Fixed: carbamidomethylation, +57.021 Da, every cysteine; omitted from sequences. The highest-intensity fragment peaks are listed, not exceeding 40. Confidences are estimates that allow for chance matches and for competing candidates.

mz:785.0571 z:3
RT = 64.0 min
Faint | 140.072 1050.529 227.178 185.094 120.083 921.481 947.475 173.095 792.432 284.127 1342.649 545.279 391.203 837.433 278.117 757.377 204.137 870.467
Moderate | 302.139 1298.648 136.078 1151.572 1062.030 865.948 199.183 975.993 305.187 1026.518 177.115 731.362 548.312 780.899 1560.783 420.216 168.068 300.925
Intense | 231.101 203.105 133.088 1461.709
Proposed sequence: TEATGYGLVYFTEEMLKDTGK
Confidence in the match: secure, 99%
Formula: C105H161N23O36S; Theoretical neutral mass: 2352.1195 Da; Explained intensity: 80%
Identified fragments: immonium F (120.083), immonium Y (136.078), int. AT (173.095), a2 (203.105), y2 (204.137), b2 (231.101), int. GYG (278.117), b3-H2O (284.127), b3 (302.139), y3 (305.187), int. GYGL (391.203), y4 (420.216), y5 (548.312), y12^2 (731.362), y13^2 (780.899), y7 (792.432), y14^2 (837.433), y15^2 (865.948), y8 (921.481), y16^2 (947.475), y17^2 (975.993), y18^2 (1026.518), y9 (1050.529), y19^2 (1062.030), y10 (1151.572), y11 (1298.648), y12 (1461.709), y13 (1560.783)

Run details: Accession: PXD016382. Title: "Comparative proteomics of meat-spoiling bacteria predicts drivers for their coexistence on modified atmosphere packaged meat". Conditions of this sample: material: bacterial cells; medium: meat simulation medium; time: exponential growth phase. Peptides were generated by digestion with trypsin. Setup: Q Exactive HF-X, HCD.